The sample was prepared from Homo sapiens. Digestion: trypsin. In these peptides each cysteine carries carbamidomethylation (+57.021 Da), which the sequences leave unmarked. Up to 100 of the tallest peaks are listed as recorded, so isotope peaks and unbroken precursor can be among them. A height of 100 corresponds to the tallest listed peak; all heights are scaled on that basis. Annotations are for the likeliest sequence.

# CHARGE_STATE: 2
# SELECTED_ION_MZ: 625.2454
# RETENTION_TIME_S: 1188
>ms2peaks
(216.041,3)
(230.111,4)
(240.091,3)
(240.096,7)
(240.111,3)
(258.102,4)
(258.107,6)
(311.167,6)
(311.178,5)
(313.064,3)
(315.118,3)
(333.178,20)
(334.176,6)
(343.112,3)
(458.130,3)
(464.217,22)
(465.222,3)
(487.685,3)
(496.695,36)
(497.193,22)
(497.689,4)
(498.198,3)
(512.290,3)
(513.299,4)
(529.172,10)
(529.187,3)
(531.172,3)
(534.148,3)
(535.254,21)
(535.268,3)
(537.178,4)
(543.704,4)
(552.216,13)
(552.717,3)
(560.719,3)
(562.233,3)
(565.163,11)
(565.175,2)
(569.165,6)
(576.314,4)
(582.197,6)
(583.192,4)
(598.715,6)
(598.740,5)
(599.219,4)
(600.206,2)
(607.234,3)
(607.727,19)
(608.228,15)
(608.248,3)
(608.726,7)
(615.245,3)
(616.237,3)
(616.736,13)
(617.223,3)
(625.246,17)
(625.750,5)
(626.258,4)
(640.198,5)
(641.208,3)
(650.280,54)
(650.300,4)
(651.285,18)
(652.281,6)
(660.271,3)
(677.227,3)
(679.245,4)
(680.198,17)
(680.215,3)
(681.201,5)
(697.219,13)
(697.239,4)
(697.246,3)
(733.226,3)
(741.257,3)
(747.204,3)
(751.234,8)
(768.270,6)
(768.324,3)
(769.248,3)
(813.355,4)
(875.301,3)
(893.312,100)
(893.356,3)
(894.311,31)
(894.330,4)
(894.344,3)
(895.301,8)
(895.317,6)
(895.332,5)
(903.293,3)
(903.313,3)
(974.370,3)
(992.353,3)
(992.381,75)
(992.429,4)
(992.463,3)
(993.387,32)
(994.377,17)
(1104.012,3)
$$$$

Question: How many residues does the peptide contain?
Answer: The peptide is 10 residues long.

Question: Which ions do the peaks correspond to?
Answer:
- y3 +GEK, 333.178
- y4 +M, 464.217
- y5 +A, 535.254
- y6 +D, 650.280
- y7 +Y[Phospho], 893.312
- y8 +V, 992.381
- y8^2+, 496.695
- y9^2+ +Q, 560.719
- b2 +EQ, 258.107
- b4 +VY[Phospho], 600.206
- y7-H2O, 875.301
- y8-H2O, 974.370
- y8-H2O^2+, 487.685
- y9-NH3^2+, 552.216
- b2-H2O, 240.096
- b4-H2O, 582.197
- b5-H2O, 697.219
- b6-H2O, 768.270
- b6-NH3, 769.248
- a2, 230.111
- prec-H2O^2+, 616.237
- prec-NH3^2+, 616.736
- prec^2+, 625.246
- int(VY[Phospho]D), 458.130
- int(VY[Phospho]DA), 529.172
- imm(Y(ph)), 216.041
- y4 M+1, 465.222
- y8^2+ M+1, 497.193
- y9-NH3^2+ M+1, 552.717
- prec^2+ M+1, 625.750
- prec^2+ M+2, 626.258
- y6 M+1, 651.285
- y7 M+1, 894.311
- y8 M+1, 993.387

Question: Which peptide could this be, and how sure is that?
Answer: EQVY[Phospho]DAMGEK
Match probability: 99%

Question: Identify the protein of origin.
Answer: Nuclear autoantigenic sperm protein (NASP, P49321), residues 145 to 154.

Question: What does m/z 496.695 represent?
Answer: m/z 496.695 is labelled y8^2+, which refers to the last 8 residues (VYDAMGEK), charge 2+.

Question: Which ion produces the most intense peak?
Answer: m/z 893.312 = y7; the last 7 residues (YDAMGEK), charge 1+.

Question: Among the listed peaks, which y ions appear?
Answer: y3, y4, y5, y6, y7, y8 and y9.